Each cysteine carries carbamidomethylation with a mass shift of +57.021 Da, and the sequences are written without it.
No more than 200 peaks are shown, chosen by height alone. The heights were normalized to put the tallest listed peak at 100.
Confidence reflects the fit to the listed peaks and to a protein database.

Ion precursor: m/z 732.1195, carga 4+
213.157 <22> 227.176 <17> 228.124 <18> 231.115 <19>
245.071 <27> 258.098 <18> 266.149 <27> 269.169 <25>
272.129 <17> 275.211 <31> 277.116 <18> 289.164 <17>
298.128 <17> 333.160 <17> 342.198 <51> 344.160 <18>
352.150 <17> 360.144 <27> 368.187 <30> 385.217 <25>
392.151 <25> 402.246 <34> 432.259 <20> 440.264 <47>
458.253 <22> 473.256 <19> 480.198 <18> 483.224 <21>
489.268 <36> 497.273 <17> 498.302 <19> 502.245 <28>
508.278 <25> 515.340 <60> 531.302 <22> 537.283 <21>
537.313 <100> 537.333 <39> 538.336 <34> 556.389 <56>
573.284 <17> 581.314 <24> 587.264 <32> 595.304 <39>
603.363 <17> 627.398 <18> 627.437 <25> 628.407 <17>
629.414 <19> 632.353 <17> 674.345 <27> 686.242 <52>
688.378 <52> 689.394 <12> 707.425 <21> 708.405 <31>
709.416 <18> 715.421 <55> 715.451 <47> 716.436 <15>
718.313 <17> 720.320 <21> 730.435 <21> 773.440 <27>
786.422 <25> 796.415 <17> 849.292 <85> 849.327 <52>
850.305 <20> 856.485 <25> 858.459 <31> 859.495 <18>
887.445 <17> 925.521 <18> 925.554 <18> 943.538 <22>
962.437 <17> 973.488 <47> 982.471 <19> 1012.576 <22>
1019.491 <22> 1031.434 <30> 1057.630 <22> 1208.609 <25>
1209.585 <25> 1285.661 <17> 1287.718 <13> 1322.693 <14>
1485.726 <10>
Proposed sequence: IVEFLQSFDEITAM(+15.99)TGDGVNDAPALKK [0.90]
PTMs: oxidation on M14
Elemental formula: C129H205N31O44S
Theoretical neutral mass: 2924.4477 Da
Intensity explained: 15%
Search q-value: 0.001
Organism: Mus musculus
Neutral mass: 2924.449 Da
Assigned peaks: 556.389 -> y(5) | 342.198 -> b(3) | 489.268 -> b(4) | 275.211 -> y(2) | 627.437 -> y(6) | 856.485 -> y(8) | 1208.609 -> b(10) | 1012.576 -> y(10) | 213.157 -> b(2) | 730.435 -> b(6) | 1285.661 -> y(13) | 573.284 -> y(17)^3+ | 1485.726 -> y(15)-H2O

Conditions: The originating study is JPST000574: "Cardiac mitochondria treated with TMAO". The sample was prepared from Mus musculus. The sample: run type: fraction series; material: cardiac mitochondria; extract: SDS-PAGE in-gel tryptic digest. Proteins were subjected to digestion with trypsin. Measured on TripleTOF 5600.